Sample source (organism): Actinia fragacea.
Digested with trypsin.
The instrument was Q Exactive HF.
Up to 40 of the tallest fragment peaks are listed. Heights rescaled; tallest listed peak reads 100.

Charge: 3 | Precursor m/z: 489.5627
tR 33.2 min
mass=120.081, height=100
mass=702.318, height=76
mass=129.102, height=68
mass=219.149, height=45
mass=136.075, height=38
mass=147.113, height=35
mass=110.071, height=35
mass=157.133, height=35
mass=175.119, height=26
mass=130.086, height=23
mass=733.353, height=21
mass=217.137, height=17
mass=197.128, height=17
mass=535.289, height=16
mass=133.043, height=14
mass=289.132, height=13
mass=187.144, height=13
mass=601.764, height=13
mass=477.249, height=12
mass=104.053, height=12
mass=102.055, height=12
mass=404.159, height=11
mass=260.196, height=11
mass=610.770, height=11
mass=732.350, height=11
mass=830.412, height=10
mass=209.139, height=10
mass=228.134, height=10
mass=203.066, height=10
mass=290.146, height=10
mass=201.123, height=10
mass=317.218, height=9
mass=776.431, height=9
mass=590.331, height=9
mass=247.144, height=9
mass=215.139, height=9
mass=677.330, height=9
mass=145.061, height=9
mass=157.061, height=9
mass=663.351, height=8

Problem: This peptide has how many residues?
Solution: Its length is 11 residues.

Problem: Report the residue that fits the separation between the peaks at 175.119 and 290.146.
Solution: Spacing 115.027 -> aspartate (D), residue mass 115.027.

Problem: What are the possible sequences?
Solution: FVETC(cam)KPWEDR
How sure: confident, 99%

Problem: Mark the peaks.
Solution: {"immonium E": 102.055, "immonium F": 120.081, "immonium C(cam)": 133.043, "y1": 175.119, "a2": 219.149, "b2": 247.144, "y2": 290.146, "y9-H2O^2": 601.764, "y9^2": 610.770, "y5": 702.318, "y6": 830.412}

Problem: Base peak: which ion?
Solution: The ion immonium F accounts for m/z 120.081: the immonium ion of phenylalanine.

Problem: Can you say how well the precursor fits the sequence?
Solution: Computed m/z 489.5626, giving +0.2 ppm error.

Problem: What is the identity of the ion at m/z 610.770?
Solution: m/z 610.770: y9^2, the last 9 residues (ETCKPWEDR), charge 2+.